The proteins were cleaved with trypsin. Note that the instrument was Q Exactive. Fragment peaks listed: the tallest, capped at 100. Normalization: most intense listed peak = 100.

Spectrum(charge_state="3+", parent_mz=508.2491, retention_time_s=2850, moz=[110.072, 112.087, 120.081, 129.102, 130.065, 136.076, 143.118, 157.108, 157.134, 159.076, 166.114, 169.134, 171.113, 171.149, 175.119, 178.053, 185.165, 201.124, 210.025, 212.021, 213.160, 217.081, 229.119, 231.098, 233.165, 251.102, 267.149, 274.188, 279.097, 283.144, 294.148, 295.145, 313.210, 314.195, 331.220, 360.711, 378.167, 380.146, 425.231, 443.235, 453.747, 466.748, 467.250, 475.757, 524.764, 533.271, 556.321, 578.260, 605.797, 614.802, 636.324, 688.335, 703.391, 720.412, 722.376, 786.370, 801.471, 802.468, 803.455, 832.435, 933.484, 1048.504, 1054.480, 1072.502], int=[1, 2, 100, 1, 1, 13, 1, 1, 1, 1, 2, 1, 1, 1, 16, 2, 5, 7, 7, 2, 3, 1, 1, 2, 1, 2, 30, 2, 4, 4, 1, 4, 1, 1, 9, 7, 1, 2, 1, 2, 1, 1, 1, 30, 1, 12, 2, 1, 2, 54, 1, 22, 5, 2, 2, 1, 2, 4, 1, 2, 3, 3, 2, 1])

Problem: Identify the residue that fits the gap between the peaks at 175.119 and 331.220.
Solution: The interval measures 156.101 and matches arginine (R), residue mass 156.101.

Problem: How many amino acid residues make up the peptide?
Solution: 11 residues.

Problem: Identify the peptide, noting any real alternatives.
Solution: FFYDTEFIERR (confidence 99%)

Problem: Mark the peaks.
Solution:
112.087 immonium R-NH3
120.081 immonium F
136.076 immonium Y
157.108 y1-H2O
166.114 y2++
175.119 y1
217.081 DT internal
231.098 TE internal
251.102 YD-CO internal
267.149 a2
279.097 YD internal
295.145 b2
313.210 y2-H2O
314.195 y2-NH3
331.220 y2
360.711 y5++
378.167 TEF internal
380.146 YDT internal
425.231 y6++
443.235 y3-NH3
466.748 y7-H2O++
475.757 y7++
533.271 y8++
556.321 y4-NH3
605.797 y9-H2O++
614.802 y9++
688.335 y10++
703.391 y5-NH3
720.412 y5
832.435 y6-NH3
933.484 y7-NH3
1048.504 y8-NH3

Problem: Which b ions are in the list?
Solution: b2.

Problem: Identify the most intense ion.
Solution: m/z 120.081, ion immonium F, the immonium ion of phenylalanine.

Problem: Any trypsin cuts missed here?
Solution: The number of missed sites is 1: after R10.